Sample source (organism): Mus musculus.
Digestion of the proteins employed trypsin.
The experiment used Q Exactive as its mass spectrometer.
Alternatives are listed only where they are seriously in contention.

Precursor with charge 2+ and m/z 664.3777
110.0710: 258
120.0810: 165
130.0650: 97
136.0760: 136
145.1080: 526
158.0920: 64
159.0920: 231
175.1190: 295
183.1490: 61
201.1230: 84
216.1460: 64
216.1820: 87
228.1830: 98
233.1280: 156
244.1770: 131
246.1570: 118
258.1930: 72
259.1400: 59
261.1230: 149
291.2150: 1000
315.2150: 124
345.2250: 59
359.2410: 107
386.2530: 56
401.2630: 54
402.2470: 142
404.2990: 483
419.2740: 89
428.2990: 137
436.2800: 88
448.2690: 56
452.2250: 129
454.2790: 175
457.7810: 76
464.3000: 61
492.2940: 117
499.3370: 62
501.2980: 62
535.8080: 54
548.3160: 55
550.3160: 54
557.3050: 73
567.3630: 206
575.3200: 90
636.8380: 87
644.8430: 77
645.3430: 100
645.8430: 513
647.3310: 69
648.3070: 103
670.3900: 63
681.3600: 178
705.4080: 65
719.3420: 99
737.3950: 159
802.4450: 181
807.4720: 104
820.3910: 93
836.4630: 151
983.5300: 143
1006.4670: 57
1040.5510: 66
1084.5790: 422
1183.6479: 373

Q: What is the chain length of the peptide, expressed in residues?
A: Peptide length = 10 residues.

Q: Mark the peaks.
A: y1 (175.1190), y6 (737.3950), y7 (836.4630), y8 (983.5300), y9 (1084.5790), b1 (244.1770), b2 (345.2250), b3 (492.2940), b5 (705.4080), y1-NH3 (158.0920), y2-NH3 (259.1400), a1 (216.1820), a3 (464.3000), immonium F (120.0810), intact tag (145.1080)

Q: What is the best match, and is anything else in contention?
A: {"(itraq4)-VTFVNFTVTR": "99%"}

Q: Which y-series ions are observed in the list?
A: y1, y6, y7, y8 and y9.

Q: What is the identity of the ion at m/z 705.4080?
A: m/z 705.4080 is b5: the first 5 residues (VTFVN), charge 1+.